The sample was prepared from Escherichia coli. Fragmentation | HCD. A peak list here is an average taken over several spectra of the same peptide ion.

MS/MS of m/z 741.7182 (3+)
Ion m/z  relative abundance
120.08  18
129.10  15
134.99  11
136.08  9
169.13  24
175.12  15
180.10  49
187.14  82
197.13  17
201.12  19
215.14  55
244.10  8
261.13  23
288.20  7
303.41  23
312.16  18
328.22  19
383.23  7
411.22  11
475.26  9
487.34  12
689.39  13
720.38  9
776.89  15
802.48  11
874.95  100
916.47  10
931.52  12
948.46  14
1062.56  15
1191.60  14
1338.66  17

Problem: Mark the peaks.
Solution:
mz,ion
120.08,imm F
175.12,y1
187.14,a2
197.13,b2-H2O
201.12,int(LS)
215.14,b2
261.13,int(IM[Oxidation])
288.20,y2
312.16,int(PVD)
328.22,b3
411.22,int(PVDV)
475.26,b4
487.34,y4
689.39,y6
720.38,precursor-CH4SO+++
776.89,y13++
802.48,y7
874.95,y15++
916.47,y16-CH4SO++
931.52,y8
948.46,y16++
1062.56,y9
1191.60,y10
1338.66,y11

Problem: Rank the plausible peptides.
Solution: TIIM[Oxidation]PVDVFEMELSDKAIR
Certainty: very high
Competing matches: none found